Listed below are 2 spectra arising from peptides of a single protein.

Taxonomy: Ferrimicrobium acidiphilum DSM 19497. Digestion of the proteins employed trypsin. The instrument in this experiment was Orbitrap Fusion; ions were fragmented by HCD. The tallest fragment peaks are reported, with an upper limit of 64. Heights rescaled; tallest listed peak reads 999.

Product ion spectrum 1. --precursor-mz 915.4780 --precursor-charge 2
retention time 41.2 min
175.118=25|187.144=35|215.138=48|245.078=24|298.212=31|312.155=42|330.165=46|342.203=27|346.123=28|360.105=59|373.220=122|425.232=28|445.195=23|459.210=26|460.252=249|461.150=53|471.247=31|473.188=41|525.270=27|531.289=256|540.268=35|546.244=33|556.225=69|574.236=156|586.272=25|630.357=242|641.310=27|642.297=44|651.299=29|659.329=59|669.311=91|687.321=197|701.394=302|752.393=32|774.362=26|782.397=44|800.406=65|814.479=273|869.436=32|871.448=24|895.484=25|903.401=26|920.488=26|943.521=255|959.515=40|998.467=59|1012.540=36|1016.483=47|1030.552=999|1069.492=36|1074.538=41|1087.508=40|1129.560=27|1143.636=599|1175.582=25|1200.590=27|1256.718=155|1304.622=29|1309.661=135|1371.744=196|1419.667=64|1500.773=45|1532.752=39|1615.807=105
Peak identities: 175.118 is y1, 373.220 is y3, 460.252 is y4, 531.289 is y5, 630.357 is y6, 701.394 is y7, 814.479 is y8, 943.521 is y9, 1030.552 is y10, 1143.636 is y11, 1256.718 is y12, 1371.744 is y13, 1500.773 is y14, 1615.807 is y15, 215.138 is b2, 330.165 is b3, 459.210 is b4, 574.236 is b5, 687.321 is b6, 800.406 is b7, 1016.483 is b9, 1129.560 is b10, 1200.590 is b11, 1012.540 is y10-H2O, 312.155 is b3-H2O, 556.225 is b5-H2O, 669.311 is b6-H2O, 782.397 is b7-H2O, 869.436 is b8-H2O, 998.467 is b9-H2O, 187.144 is a2, 546.244 is a5, 659.329 is a6, 245.078 is internal DE, 342.203 is internal DLL, 346.123 is internal TDE, 360.105 is internal DED, 461.150 is internal TDED, 471.247 is internal EDLL, 473.188 is internal DEDL
Peptide call: LTDEDLLSELAVASPTR
Posterior probability: 99%

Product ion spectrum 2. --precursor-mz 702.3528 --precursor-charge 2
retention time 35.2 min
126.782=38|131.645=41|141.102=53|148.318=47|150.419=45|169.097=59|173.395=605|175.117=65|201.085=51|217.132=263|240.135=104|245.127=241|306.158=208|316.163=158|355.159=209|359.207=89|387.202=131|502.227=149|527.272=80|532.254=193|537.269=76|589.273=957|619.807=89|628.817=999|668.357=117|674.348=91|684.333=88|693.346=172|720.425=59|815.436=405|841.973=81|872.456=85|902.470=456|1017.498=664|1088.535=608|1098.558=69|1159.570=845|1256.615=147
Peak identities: 175.117 is y1, 306.158 is y2, 532.254 is y4, 589.273 is y5, 902.470 is y8, 1017.498 is y9, 1088.535 is y10, 1159.570 is y11, 1256.615 is y12, 628.817 is y12++, 245.127 is b2, 316.163 is b3, 387.202 is b4, 502.227 is b5, 815.436 is b8, 872.456 is b9, 1098.558 is b11, 619.807 is y12-H2O++, 684.333 is b7-H2O, 217.132 is a2, 359.207 is a4, 693.346 is parent-H2O++, 141.102 is internal PA-CO, 169.097 is internal PA, 240.135 is internal PAA, 355.159 is internal PAAD
Peptide call: FPAADSLLGPEMR
Posterior probability: 99%

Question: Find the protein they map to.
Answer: Carbamoyl phosphate synthase large chain (carB, A0A0D8FSU5).

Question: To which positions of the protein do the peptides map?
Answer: LTDEDLLSELAVASPTR (422-438), FPAADSLLGPEMR (916-928).

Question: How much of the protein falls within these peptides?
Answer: 30 of 1100 residues; coverage 3%.